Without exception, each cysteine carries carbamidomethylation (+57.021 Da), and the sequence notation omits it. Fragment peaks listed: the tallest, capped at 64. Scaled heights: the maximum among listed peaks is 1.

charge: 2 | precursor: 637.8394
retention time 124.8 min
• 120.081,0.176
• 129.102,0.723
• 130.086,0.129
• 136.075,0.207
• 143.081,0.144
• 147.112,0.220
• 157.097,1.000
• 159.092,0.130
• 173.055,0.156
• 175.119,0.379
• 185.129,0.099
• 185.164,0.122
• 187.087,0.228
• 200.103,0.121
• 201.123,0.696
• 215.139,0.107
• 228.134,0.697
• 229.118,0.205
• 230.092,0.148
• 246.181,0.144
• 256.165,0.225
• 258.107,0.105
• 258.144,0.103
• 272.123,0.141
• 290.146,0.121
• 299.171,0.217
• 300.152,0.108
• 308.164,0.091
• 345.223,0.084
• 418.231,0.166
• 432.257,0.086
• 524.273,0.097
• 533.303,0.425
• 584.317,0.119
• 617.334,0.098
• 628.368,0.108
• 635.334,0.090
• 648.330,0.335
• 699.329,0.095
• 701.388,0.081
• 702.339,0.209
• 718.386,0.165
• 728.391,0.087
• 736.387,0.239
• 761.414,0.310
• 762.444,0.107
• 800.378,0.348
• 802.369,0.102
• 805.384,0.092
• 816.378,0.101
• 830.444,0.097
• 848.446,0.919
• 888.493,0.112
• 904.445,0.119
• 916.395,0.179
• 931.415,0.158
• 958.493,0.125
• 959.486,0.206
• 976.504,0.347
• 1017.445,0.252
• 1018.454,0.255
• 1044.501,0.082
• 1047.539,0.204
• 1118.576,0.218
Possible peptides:
#1 (+43.01)-LAAQSLDTSGLR: 90%
Calculated mass: 1273.6626 Da
Precursor mass error: +1.3 ppm
Protein: Major centromere autoantigen B (CENPB, P07199)
Residues: 299-310
Protein's organism: Homo sapiens
Residues whose order the peaks leave open: G10-L11
Ions assigned: {"175.119": "y1", "345.223": "y3", "432.257": "y4", "533.303": "y5", "648.330": "y6", "761.414": "y7", "848.446": "y8", "976.504": "y9", "1047.539": "y10", "524.273": "y10²⁺", "1118.576": "y11", "157.097": "b1", "228.134": "b2", "299.171": "b3", "958.493": "y9-H2O", "959.486": "y9-NH3", "129.102": "a1", "143.081": "AA internal", "200.103": "AQ internal", "201.123": "SL internal", "229.118": "LD internal", "258.144": "SGL internal"}

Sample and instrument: The sample derives from Homo sapiens. Recorded for this sample: run type: fraction series; strain: HEK293; material: cells; dose: 250 µg peptide; fraction: 01. Enzymatic digestion was performed using trypsin. Which fragmentation method? HCD.